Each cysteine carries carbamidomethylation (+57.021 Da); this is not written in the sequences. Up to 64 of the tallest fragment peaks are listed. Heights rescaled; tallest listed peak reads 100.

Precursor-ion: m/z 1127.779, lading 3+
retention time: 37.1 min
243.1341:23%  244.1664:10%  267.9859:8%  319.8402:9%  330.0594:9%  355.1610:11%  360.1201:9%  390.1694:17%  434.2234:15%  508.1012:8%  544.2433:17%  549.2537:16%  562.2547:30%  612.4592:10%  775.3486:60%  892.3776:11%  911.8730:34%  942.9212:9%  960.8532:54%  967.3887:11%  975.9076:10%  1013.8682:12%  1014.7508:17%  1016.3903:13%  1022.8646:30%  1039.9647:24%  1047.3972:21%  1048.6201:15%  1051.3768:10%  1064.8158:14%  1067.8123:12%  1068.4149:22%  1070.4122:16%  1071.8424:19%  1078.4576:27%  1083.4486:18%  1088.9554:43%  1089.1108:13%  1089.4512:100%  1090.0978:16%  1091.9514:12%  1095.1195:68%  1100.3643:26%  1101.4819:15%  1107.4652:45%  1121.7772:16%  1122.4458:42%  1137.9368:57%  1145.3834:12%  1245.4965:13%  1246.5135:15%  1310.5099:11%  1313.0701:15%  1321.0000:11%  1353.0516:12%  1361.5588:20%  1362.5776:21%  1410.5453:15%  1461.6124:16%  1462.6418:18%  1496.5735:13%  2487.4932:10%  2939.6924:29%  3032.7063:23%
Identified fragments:
434.2234	y4
549.2537	y5
775.3486	y7
1070.4122	y9
960.8532	y16++
1137.9368	y19++
1245.4965	y21++
1410.5453	y24++
1496.5735	y26++
243.1341	b2
390.1694	b3
562.2547	b5
892.3776	b8
1107.4652	b10
1461.6124	b13
1091.9514	b19++
1101.4819	y10-H3PO4
911.8730	y16-H3PO4++
975.9076	y17-H3PO4++
1016.3903	y17-NH3++
1088.9554	y19-H3PO4++
1361.5588	y24-H3PO4++
544.2433	b5-H2O
1089.4512	b10-H2O
942.9212	b17-H3PO4++
1083.4486	b19-NH3++
1095.1195	precursor-H3PO4+++
1121.7772	precursor-H2O+++
355.1610	internal-QPE
Candidate: LEM[Oxidation]TASQDSQPEQPKS[Phospho]EAEES[Phospho]QPEDSEAK 0.90
PTMs: oxidation on M3, phosphorylation on S16 and phosphorylation on S21 | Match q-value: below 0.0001 | Neutral mass: 3380.315 Da | Residues the ladder does not order: L1-E2, T4-A5, S6-D8, S9-Q10, P11-Q13, P14-E19, S21-Q22, P23-E24, S26-K29

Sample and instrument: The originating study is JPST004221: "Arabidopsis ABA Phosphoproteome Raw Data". The biological material was derived from Arabidopsis thaliana. The sample: strain: Col-0; genotype: wild type; material: root; treatment: abscisic acid (ABA); dose: 50 µM; time: 0 min; extract: phosphopeptide enrichment (HAMMOC). Cleaved with trypsin. Measured on Q Exactive (HCD).